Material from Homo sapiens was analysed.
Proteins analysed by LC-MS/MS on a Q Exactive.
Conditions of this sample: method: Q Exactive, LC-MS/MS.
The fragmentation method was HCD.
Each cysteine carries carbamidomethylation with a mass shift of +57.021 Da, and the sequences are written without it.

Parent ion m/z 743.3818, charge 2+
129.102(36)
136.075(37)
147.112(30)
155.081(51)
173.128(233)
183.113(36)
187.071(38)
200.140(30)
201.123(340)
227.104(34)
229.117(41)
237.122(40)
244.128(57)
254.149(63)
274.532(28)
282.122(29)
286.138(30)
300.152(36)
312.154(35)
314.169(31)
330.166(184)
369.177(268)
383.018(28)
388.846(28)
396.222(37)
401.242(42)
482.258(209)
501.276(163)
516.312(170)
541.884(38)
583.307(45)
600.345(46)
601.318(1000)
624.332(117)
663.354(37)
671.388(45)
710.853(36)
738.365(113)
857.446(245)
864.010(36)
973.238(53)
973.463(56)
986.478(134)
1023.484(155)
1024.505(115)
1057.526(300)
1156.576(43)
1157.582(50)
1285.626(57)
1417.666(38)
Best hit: TVEVAEGEAVRTPQ
Match probability: 0.99
PTMs: none | Elemental formula: C62H104N18O24 | Calculated mass: 1484.7471 Da | Bond coverage: 9 of 13 | Taxon: Homo sapiens | Neutral mass: 1484.749 Da | Order not shown by the fragments: T1-V2, G7-E8, R11-T12, P13-Q14
Labelled peaks: a2+ 173.128, b2-H2O+ 183.113, int(EG) 187.071, b2+ 201.123, y2-NH3+ 227.104, int(VE) 229.117, y2+ 244.128, int(EVA) 300.152, b3-H2O+ 312.154, b3+ 330.166, b5-H2O+ 482.258, y4+ 501.276, y5+ 600.345, y6+ 671.388, y8+ 857.446, y9+ 986.478, y10+ 1057.526, y11+ 1156.576, y11+ M+1 1157.582, y12+ 1285.626